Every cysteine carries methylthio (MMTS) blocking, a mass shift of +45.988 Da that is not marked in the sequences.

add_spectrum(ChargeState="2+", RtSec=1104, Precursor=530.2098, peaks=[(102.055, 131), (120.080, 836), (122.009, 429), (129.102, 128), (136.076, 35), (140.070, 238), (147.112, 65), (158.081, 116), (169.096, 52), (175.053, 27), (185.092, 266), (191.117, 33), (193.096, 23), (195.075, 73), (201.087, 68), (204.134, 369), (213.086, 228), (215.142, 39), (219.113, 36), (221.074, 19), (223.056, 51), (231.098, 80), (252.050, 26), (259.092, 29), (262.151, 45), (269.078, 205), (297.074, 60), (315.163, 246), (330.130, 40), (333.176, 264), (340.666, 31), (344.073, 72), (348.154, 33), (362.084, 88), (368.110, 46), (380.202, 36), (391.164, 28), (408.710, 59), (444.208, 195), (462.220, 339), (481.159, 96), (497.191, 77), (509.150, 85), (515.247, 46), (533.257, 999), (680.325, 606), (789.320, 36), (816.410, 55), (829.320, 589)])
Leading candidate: ETCFAEEGK (0.99)
PTMs: only the fixed ones; Elemental formula: C43H66N10O17S2; Precursor error: +0.2 ppm; Intensity explained: 76%; Bonds covered: 7 of 8; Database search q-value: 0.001; Species: Homo sapiens; Neutral mass: 1058.405 Da
Matched peaks: 102.055 = a1; 120.080 = immonium F; 129.102 = y1-H2O; 147.112 = y1; 191.117 = int FA-CO; 201.087 = int AE; 204.134 = y2; 213.086 = b2-H2O; 219.113 = int FA; 231.098 = b2; 259.092 = int EE; 269.078 = int CF-CO; 297.074 = int CF; 315.163 = y3-H2O; 330.130 = int AEE; 333.176 = y3; 340.666 = y6 2+; 348.154 = int FAE; 362.084 = b3-H2O; 368.110 = int CFA; 444.208 = y4-H2O; 462.220 = y4; 509.150 = b4-H2O; 515.247 = y5-H2O; 533.257 = y5; 680.325 = y6; 829.320 = y7

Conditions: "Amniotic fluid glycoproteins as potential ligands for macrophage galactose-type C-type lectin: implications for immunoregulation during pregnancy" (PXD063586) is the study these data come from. The sample comes from Homo sapiens. Sample details: material: amniotic fluid. Enzymatic digestion was performed using trypsin. What were the spectra measured on? Orbitrap Exploris 480.